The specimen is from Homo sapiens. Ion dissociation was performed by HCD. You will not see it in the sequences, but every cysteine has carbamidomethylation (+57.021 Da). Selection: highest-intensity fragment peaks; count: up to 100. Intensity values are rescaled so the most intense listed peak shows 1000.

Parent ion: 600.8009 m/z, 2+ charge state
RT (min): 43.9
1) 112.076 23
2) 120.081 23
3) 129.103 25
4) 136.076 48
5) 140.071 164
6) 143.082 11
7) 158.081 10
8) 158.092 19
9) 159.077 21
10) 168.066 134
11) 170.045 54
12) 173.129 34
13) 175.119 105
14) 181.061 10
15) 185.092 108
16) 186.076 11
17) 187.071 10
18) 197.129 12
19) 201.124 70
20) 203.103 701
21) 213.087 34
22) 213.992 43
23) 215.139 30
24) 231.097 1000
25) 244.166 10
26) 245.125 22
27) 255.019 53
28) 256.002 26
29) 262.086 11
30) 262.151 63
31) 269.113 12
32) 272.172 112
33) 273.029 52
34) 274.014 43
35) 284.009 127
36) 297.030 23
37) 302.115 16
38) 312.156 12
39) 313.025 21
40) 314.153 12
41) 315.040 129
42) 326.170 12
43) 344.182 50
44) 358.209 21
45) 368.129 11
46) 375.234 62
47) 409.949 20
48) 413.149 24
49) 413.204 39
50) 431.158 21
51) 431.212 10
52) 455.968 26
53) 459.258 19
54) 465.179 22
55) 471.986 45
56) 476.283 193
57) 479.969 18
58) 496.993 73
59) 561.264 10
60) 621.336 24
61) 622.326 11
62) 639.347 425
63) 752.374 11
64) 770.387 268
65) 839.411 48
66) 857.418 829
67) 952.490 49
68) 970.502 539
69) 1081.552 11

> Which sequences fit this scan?
1) TEISMYTLSR | confident, 99%

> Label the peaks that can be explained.
136.076 imm Y | 158.092 y1-NH3 | 173.129 internal IS-CO | 175.119 y1 | 197.129 internal TL-H2O | 201.124 internal IS | 203.103 a2 | 213.087 b2-H2O | 215.139 internal TL | 231.097 b2 | 245.125 y2-NH3 | 262.151 y2 | 326.170 b3-H2O | 344.182 b3 | 358.209 y3-NH3 | 375.234 y3 | 413.204 b4-H2O | 431.212 b4 | 459.258 y4-NH3 | 476.283 y4 | 621.336 y5-H2O | 622.326 y5-NH3 | 639.347 y5 | 752.374 y6-H2O | 770.387 y6 | 839.411 y7-H2O | 857.418 y7 | 952.490 y8-H2O | 970.502 y8